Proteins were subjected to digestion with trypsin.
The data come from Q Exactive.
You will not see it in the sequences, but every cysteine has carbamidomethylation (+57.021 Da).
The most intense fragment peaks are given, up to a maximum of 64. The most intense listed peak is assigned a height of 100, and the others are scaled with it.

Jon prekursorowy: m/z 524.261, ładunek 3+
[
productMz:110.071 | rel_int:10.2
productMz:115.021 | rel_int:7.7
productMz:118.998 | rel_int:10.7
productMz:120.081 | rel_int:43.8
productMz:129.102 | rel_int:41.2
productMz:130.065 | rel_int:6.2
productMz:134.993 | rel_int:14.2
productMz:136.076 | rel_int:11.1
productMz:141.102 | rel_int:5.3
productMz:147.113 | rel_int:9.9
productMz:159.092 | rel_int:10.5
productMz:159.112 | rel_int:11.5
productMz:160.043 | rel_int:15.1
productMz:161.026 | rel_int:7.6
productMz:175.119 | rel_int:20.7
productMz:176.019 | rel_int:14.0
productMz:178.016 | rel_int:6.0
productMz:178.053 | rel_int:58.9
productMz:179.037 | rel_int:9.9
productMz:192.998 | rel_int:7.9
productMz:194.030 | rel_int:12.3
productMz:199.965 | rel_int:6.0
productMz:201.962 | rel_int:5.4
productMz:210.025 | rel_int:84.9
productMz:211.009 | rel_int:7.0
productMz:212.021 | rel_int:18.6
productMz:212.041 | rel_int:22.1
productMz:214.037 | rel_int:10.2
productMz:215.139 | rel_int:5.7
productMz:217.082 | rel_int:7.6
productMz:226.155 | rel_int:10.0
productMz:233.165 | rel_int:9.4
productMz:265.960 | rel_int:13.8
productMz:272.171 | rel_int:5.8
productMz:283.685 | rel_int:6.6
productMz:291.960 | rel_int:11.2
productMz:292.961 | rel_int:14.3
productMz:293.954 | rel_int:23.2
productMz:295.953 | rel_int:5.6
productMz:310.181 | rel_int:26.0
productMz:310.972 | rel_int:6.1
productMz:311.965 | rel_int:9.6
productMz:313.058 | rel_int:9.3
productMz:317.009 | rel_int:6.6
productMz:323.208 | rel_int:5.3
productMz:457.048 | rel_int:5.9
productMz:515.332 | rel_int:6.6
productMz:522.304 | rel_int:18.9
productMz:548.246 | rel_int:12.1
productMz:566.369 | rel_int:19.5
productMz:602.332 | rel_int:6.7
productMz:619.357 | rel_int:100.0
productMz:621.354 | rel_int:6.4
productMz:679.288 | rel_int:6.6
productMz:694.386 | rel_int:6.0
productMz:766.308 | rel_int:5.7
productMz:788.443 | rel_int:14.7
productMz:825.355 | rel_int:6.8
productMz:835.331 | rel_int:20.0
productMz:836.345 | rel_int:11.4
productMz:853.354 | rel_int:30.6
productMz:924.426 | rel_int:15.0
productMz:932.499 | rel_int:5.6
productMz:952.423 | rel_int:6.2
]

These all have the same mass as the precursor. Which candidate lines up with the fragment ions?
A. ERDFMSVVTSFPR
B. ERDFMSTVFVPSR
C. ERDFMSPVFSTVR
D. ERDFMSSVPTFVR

Answer: D

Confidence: 99%
Fragment matches: 619.357 (y5), 120.081 (Imm-F), 853.354 (b7), 310.181 (y5(2+)), 175.119 (y1), 835.331 (b7-H2O), 522.304 (y4), 924.426 (a8), 548.246 (b4), 825.355 (a7), 602.332 (y5-NH3), 679.288 (b5), 952.423 (b8)